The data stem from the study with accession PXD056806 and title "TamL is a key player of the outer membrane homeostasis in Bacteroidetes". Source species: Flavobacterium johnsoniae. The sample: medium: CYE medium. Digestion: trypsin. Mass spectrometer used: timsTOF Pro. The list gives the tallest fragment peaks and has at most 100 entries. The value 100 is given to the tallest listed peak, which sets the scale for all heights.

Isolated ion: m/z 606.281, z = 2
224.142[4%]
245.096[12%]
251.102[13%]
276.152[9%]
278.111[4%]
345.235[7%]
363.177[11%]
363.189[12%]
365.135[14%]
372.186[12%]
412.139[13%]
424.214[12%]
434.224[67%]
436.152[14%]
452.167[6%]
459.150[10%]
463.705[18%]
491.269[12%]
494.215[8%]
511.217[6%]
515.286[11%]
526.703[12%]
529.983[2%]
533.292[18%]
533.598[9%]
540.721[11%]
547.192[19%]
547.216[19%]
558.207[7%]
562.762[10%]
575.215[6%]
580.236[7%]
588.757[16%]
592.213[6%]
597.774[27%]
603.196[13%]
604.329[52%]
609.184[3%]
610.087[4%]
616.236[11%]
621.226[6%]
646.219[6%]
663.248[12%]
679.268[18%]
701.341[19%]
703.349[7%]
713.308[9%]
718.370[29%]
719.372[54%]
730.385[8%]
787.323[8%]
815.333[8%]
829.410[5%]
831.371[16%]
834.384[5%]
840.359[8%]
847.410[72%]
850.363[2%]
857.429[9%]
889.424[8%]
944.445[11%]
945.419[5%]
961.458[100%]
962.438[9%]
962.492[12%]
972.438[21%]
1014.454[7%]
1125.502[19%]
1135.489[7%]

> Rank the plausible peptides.
SYNENAVASEK
Certainty: firm, 99%

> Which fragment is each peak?
276.152  y2
363.189  y3
434.224  y4
533.292  y5
604.329  y6
718.370  y7
847.410  y8
424.214  y8^2+
961.458  y9
562.762  y10^2+
251.102  b2
679.268  b6
515.286  y5-18
701.341  y7-17
829.410  y8-18
831.371  b8-18
597.774  p-17^2+
278.111  int YN

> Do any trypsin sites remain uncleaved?
No site was missed.

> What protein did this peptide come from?
Helix-turn-helix domain-containing protein (SAMN05444388_108178, A0A1M5RKF6), residues 485 to 495.

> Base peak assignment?
The m/z 961.458 peak is y9, meaning the last 9 residues (NENAVASEK), charge 1+.